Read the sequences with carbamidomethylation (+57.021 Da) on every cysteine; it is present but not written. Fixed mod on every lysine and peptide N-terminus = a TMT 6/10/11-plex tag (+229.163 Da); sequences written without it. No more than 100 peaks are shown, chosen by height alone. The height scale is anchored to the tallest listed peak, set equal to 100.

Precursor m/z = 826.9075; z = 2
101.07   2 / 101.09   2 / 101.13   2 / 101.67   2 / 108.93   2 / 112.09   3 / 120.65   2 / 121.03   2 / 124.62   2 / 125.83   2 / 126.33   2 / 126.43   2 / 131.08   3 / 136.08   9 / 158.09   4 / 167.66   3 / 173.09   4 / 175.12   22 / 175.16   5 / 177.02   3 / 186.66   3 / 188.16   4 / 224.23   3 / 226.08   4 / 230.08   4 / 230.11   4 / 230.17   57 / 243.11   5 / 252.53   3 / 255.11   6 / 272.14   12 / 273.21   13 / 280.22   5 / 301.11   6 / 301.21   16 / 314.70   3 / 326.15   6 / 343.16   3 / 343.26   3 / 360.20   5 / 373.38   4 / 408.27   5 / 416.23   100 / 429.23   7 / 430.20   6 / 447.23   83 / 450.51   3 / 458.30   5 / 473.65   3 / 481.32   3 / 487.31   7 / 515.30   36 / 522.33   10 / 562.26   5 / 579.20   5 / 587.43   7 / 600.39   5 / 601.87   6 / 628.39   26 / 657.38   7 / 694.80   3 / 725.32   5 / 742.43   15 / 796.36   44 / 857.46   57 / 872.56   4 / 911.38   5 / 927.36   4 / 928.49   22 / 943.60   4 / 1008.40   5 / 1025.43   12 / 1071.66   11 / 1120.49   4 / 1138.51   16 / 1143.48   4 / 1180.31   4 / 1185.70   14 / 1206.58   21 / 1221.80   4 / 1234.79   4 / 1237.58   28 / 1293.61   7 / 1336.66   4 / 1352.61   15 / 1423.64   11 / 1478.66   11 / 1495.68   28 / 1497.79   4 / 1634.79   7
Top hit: ADVLNDAYDSANR, very high
Monoisotopic mass: 1651.8005 Da
Explained intensity: 71%
Bonds covered: 11 of 12
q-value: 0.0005
Protein: Nesprin-2 (Syne2, Q6ZWQ0)
Residues: 3239-3251
Precursor neutral mass: 1651.800 Da
Order not fixed by the main ion series: A11-N12
Peak annotations:
175.12 y1
360.20 y3
447.23 y4
562.26 y5
725.32 y6
796.36 y7
911.38 y8
1025.43 y9
1138.51 y10
1237.58 y11
1352.61 y12
301.21 b1
416.23 b2
515.30 b3
628.39 b4
742.43 b5
857.46 b6
928.49 b7
1206.58 b9
1293.61 b10
158.09 y1-NH3
272.14 y2-NH3
430.20 y4-NH3
1008.40 y9-NH3
273.21 a1
487.31 a3
600.39 a4
230.08 int. ND
301.11 int. NDA
343.16 int. LND
112.09 R-NH3 immonium
136.08 Y immonium
230.17 tag ion

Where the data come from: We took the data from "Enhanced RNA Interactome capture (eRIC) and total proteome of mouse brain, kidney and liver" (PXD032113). Sampled organism(s): Mus musculus. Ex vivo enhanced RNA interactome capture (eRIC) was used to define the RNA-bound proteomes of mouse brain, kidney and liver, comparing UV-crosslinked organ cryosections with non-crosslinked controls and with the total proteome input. Experimental condition: strain: C57BL/6J; genotype: wild type. Proteins were cut into peptides with trypsin. Instrument | Orbitrap Fusion Lumos.